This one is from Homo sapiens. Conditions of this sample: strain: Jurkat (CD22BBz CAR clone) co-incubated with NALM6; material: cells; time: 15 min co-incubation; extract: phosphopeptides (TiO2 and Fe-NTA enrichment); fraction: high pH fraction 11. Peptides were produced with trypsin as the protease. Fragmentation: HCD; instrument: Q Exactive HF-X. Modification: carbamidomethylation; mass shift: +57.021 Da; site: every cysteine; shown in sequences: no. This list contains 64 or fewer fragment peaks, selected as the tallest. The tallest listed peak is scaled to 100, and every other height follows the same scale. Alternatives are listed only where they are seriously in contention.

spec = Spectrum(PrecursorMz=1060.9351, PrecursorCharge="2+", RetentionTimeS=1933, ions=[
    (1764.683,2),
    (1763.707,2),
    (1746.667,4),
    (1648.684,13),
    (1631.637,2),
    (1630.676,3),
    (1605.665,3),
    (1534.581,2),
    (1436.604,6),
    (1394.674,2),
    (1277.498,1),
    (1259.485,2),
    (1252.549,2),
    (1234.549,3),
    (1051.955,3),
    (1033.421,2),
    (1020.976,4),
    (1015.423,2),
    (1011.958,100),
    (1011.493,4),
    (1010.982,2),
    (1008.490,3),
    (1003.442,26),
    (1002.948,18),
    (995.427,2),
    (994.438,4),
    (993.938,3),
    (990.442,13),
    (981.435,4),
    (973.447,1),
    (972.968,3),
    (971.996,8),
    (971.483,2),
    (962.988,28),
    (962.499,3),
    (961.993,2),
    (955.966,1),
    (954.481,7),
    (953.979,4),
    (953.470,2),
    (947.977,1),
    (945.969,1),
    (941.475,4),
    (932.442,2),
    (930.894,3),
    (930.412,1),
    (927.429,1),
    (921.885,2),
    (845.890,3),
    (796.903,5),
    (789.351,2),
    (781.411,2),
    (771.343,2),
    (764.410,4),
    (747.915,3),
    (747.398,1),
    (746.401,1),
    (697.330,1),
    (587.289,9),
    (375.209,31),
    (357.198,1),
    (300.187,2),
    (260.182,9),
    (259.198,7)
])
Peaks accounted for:
  764.410 y5
  1252.549 y9
  1534.581 y11 +S[Phospho]D
  1746.667 y13 +PD
  260.182 b2 +R[Label:13C(6)]P
  375.209 b3 +D
  587.289 b5 +PD
  746.401 y5-H2O
  1234.549 y9-H2O
  1436.604 y11-H3PO4
  1648.684 y13-H3PO4
  1763.707 y14-H3PO4
  357.198 b3-H2O
  771.343 b7-H3PO4
  1259.485 b11-H3PO4
  921.885 b15-H3PO4^2
Call: R[Label:13C(6)]PDPDS[Phospho]DEDEDYER[Label:13C(6)]ER[Label:13C(6)]
How sure: confident
Modified residues: a heavy SILAC label on R1, phosphorylation on S6, a heavy SILAC label on R14 and a heavy SILAC label on R16
Theoretical neutral mass: 2119.8466 Da
Precursor mass error: +4.3 ppm
Intensity explained: 24%